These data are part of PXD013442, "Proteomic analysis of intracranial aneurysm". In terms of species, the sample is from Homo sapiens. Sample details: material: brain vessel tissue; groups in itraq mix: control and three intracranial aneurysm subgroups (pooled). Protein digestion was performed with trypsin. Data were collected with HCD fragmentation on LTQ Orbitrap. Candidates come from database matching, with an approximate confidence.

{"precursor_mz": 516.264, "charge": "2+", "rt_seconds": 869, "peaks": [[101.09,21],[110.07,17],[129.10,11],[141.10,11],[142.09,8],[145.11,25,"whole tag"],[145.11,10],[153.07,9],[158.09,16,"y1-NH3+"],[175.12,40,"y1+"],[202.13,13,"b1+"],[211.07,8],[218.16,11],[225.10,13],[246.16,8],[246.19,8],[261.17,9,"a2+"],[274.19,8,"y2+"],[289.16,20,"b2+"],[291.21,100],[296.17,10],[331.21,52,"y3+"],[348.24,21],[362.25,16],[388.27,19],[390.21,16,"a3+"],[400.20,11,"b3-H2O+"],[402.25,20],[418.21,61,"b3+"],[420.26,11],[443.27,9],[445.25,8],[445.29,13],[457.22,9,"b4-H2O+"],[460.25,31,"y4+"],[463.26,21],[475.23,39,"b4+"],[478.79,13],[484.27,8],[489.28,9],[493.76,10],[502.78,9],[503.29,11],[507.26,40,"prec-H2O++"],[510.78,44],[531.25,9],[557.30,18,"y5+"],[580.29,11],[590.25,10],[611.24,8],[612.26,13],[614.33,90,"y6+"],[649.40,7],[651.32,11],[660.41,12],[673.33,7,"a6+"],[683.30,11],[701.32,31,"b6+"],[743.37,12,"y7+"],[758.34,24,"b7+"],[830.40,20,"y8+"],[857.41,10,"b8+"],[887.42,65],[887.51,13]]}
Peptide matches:
1. (+144.10)-GSEGPQ(+0.98)GVR, very strong
Modifications: an iTRAQ 4-plex tag on the N-terminus and deamidation on Q6; Chemical formula: C39[13C]3H70N13[15N]O16; Calculated mass: 1030.5165 Da; Matched intensity: 48%; Cleavages seen: 8 of 8; Source protein: Collagen alpha-1(I) chain (COL1A1, P02452); Organism: Homo sapiens; Precursor neutral mass: 1030.513 Da; Order taken from the database: none